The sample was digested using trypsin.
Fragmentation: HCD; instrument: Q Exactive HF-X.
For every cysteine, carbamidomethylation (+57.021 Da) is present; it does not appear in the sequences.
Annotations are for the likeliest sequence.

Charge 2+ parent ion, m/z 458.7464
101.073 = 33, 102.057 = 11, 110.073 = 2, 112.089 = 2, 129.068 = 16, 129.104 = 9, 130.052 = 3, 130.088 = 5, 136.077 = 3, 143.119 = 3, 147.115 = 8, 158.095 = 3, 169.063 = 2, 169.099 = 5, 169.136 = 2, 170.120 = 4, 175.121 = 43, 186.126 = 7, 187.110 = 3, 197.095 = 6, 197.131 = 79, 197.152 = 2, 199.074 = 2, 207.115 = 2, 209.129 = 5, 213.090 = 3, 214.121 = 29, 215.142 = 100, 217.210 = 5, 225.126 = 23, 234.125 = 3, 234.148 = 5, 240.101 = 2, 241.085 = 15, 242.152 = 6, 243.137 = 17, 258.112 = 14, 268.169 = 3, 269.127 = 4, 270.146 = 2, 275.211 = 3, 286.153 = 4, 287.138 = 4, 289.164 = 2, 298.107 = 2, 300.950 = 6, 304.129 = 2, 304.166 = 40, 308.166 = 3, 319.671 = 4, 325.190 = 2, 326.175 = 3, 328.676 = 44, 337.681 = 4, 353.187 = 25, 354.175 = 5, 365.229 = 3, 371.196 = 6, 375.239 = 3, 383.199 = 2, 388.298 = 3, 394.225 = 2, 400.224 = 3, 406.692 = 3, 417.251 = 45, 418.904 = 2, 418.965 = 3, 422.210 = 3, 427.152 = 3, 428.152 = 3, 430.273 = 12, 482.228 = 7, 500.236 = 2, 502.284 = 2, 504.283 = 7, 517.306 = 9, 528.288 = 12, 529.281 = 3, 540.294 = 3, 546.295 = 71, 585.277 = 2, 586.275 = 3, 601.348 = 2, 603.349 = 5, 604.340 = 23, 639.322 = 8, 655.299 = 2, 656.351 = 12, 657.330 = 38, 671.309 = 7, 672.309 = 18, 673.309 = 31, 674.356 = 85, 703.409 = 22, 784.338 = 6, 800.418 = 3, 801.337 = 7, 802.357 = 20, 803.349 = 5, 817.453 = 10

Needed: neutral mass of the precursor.
915.478 Da, i.e. (m/z − 1.00728) × 2.

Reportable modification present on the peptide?
None.

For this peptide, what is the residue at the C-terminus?
Arginine (R).

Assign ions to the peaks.
175.121	y1
304.166	y2
417.251	y3
546.295	y4
674.356	y5
337.681	y5(2+)
394.225	y6(2+)
243.137	b2
371.196	b3
500.236	b4
158.095	y1-NH3
286.153	y2-H2O
287.138	y2-NH3
400.224	y3-NH3
528.288	y4-H2O
656.351	y5-H2O
657.330	y5-NH3
328.676	y5-H2O(2+)
225.126	b2-H2O
353.187	b3-H2O
354.175	b3-NH3
482.228	b4-H2O
102.057	a1
215.142	a2
240.101	internal QE-H2O
242.152	internal IQ
258.112	internal QE
101.073	imm Q
112.089	imm R-NH3

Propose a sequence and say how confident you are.
EIQEIER, probability 0.99

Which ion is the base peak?
Identity of m/z 215.142: a2 - the first 2 residues (EI), charge 1+, minus CO.

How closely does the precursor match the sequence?
The error is +13.2 ppm relative to the theoretical m/z of 458.7404.